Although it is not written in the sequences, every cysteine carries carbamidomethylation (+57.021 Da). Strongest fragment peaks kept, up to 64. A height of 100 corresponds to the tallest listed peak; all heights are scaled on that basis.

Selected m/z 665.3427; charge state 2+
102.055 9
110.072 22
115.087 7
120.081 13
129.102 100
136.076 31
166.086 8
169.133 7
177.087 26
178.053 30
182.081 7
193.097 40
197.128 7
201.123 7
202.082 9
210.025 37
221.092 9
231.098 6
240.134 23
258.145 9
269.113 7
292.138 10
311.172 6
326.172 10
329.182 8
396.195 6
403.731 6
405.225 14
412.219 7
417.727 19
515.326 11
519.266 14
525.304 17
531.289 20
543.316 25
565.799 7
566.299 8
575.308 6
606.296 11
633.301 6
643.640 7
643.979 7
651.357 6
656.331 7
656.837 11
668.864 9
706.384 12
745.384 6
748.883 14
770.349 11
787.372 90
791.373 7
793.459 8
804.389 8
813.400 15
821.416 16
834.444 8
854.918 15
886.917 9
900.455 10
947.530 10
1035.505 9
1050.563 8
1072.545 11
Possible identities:
#1 KEATIPGHLNSY | very strong
Mods: none
Calculated monoisotopic mass: 1328.6725 Da
Explained intensity: 47%
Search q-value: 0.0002
Taxon: Homo sapiens
Residues whose order the peaks leave open: K1-E2, P6-G7
Peak assignments:
* 182.081 = y1
* 269.113 = y2
* 633.301 = y5
* 787.372 = y7
* 900.455 = y8
* 1072.545 = y10
* 258.145 = b2
* 329.182 = b3
* 543.316 = b5
* 834.444 = b8
* 417.727 = b8(2+)
* 947.530 = b9
* 531.289 = b10(2+)
* 770.349 = y7-17
* 240.134 = b2-18
* 311.172 = b3-18
* 412.219 = b4-18
* 525.304 = b5-18
* 565.799 = b11-18(2+)
* 566.299 = b11-17(2+)
* 656.331 = p-18(2+)
* 202.082 = int. NS
* 292.138 = int. PGH
* 405.225 = int. IPGH
* 519.266 = int. PGHLN
* 606.296 = int. PGHLNS
* 102.055 = imm E
* 110.072 = imm H
* 136.076 = imm Y
* 656.837 = p-18(2+) iso1

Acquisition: The biological source of the sample is Homo sapiens. Sarkosyl-insoluble filaments were extracted from cortex of individuals with FTLD-TDP Type C and analysed by chymotryptic peptide mass spectrometry. The aim was to identify the proteins that make up the filaments, including ANXA11 together with TDP-43. Runs are STAGE-tip peptide fractions from two individuals. Conditions of this sample: material: prefrontal cortex, sarkosyl-insoluble filament extract; clinical group: FTLD-TDP type C; extract: sarkosyl-insoluble, chymotrypsin digest; fraction: 2. The proteins were cleaved with chymotrypsin. Acquisition: HCD on Q Exactive Plus.